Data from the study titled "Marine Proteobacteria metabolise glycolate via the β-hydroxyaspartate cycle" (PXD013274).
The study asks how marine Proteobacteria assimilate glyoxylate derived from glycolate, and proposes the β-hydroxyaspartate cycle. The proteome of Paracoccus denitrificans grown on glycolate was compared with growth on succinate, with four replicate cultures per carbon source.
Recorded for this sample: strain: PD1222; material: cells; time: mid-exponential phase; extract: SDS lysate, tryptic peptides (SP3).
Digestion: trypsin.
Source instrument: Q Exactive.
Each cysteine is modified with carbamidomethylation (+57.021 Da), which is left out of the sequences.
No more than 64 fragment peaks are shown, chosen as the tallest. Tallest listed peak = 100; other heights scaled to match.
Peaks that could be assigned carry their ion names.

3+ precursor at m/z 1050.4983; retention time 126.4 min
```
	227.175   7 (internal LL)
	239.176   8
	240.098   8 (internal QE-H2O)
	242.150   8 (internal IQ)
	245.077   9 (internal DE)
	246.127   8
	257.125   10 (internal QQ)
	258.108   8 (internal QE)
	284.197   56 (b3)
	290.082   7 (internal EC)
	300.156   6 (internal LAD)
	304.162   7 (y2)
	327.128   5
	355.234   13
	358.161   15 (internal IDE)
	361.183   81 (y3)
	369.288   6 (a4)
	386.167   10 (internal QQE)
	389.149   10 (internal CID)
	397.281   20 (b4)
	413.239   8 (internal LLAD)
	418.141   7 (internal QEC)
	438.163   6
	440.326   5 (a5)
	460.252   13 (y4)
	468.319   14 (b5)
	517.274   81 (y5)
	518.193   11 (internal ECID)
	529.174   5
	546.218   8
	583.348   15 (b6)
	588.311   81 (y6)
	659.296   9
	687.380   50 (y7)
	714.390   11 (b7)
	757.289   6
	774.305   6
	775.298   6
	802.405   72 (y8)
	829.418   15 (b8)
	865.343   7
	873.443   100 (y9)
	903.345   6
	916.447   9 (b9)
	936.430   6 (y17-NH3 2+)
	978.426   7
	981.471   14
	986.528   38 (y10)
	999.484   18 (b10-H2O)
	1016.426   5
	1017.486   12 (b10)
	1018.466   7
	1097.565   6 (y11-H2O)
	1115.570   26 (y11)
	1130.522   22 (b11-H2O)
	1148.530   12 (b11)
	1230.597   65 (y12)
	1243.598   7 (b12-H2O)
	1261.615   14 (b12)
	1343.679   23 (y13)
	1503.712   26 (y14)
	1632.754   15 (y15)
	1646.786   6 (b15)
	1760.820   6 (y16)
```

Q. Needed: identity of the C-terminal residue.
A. Arginine, i.e. R.

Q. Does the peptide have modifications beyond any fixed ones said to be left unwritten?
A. Nope.

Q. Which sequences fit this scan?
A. AVLLADMDSTMIQQECIDELADVAGVGER
Certainty: very high, 99%

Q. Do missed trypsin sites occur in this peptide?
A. No.